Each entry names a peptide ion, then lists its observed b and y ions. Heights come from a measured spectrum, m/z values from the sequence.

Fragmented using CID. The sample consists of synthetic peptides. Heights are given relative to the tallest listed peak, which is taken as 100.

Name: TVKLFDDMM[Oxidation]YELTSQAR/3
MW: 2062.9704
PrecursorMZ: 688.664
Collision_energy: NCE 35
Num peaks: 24
246.156 17 y2
374.215 25 y3
461.247 75 y4
475.736 8 b8^2
484.246 17 y8^2
549.254 25 b9^2
557.763 17 y9^2
562.294 100 y5
589.371 17 b5
630.786 17 b10^2
675.378 75 y6
680.797 25 y11^2
704.398 8 b6
738.311 17 y12^2
751.849 42 b12^2
802.373 50 b13^2
804.421 33 y7
868.387 17 y14^2
932.434 17 y15^2
945.437 17 b16^2
950.465 17 b8
967.484 33 y8
981.969 25 y16^2
1097.501 17 b9

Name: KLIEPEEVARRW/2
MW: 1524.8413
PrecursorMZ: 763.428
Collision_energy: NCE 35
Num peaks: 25
242.186 2 b2
355.270 3 b3
355.708 4 b6^2
361.198 3 y2
408.727 4 y6^2
420.229 5 b7^2
484.313 14 b4
517.299 2 y3
521.775 51 y8^2
583.332 3 b10^2
586.296 3 y9^2
588.336 5 y4
642.838 11 y10^2
661.383 100 b11^2
687.405 12 y5
699.380 16 y11^2
710.408 11 b6
816.448 10 y6
839.451 11 b7
938.519 2 b8
1009.556 2 b9
1042.543 28 y8
1165.658 5 b10
1171.585 3 y9
1284.670 2 y10

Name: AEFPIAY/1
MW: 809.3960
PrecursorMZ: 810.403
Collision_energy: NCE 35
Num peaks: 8
253.118 6 y2
348.155 32 b3
445.208 4 b4
463.255 39 y4
558.292 11 b5
610.324 16 y5
629.329 100 b6
739.366 2 y6

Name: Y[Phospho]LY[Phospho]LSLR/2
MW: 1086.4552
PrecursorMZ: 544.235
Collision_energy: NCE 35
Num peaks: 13
175.119 9 y1
244.663 3 y4^2
288.203 20 y2
357.121 19 b2
375.235 39 y3
422.720 27 y6^2
488.319 81 y4
600.151 63 b3
713.235 17 b4
731.349 100 y5
800.267 4 b5
844.433 12 y6
913.351 9 b6

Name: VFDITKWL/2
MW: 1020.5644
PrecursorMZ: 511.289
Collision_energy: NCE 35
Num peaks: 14
247.144 29 b2
318.181 20 y2
362.171 21 b3
445.742 16 b7^2
446.276 17 y3
461.755 5 y7^2
475.255 15 b4
547.324 33 y4
576.303 9 b5
660.408 17 y5
704.398 20 b6
775.435 100 y6
890.477 25 b7
922.503 5 y7

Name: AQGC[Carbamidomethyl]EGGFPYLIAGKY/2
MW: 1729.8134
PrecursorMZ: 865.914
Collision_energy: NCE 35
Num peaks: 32
257.124 3 b3
310.176 5 y2
367.198 20 y3
417.155 3 b4
438.235 75 y4
462.763 1 y8^2
546.198 5 b5
551.319 38 y5
593.319 1 y11^2
603.219 3 b6
657.840 3 y12^2
660.241 6 b7
664.403 21 y6
737.855 9 y13^2
766.366 43 y14^2
775.377 59 b15^2
807.309 35 b8
827.466 6 y7
830.395 8 y15^2
904.362 2 b9
924.519 100 y8
1067.425 15 b10
1071.587 12 y9
1128.609 13 y10
1180.509 30 b11
1185.630 34 y11
1293.593 88 b12
1314.673 13 y12
1364.630 32 b13
1421.652 8 b14
1474.703 3 y13
1531.725 17 y14